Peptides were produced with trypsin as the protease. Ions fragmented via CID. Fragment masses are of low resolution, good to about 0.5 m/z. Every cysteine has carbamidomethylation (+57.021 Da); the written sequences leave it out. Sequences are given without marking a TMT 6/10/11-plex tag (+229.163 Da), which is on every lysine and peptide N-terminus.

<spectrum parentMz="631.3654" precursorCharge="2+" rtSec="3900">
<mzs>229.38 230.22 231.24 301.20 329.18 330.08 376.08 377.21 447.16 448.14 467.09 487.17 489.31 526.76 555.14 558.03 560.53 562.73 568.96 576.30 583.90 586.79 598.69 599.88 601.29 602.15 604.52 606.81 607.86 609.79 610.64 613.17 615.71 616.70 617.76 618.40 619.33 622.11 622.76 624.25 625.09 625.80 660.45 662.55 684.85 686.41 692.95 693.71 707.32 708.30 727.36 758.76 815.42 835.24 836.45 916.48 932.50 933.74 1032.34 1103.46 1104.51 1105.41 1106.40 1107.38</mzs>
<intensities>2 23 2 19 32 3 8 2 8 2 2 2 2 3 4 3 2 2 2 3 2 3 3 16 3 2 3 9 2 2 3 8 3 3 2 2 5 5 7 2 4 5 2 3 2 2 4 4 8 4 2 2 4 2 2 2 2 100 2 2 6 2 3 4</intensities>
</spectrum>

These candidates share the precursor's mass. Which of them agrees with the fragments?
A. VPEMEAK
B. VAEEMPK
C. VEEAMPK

Candidate A: VPEMEAK. How many b and y ions does each candidate match? 11 for A, 5 for B and 5 for C.

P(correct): 0.99
Peak labels:
* 376.08 = y1
* 447.16 = y2
* 576.30 = y3
* 707.32 = y4
* 933.74 = y6
* 329.18 = b1
* 555.14 = b3
* 686.41 = b4
* 815.42 = b5
* 301.20 = a1
* 377.21 = y1 isotope
* 448.14 = y2 isotope
* 708.30 = y4 isotope